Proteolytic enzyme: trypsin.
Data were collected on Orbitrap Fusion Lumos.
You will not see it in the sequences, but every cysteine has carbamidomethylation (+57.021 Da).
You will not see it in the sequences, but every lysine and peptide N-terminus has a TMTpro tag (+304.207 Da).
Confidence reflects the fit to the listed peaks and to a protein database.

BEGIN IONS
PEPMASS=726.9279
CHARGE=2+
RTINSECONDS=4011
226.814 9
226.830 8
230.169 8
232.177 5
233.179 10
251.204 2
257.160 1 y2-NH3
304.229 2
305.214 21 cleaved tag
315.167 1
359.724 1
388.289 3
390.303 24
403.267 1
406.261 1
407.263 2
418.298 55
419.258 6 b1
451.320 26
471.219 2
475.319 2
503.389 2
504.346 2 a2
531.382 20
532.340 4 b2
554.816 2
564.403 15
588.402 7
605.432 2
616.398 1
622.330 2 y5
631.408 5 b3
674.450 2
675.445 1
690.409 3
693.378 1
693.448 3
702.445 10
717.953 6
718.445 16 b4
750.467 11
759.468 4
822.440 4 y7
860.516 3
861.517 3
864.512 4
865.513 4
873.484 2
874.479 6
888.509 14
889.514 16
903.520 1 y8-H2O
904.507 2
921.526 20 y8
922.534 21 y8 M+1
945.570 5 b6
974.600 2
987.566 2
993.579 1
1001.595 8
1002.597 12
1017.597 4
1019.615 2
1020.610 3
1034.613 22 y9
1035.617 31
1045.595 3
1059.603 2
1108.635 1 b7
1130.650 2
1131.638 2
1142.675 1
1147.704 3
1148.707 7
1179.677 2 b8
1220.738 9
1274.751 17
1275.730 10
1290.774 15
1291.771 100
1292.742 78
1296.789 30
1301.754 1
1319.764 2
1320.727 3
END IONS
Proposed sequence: NIVSLNYAVR [probable, 90%]
Precursor mass error: -0.6 ppm
Intensity explained: 17%
Bond coverage: 8 of 9
Stretches of unproven order: V9-R10
Further peaks fit a co-eluting peptide: ILGNGELK, charge 2, m/z 726.46; its peaks: y1 451.320, b2 531.382, y2 564.403, b3 588.402, y3 693.448, b4 702.445, y4 750.467, b5 759.468, y5 864.512, b6 888.509, b7 1001.595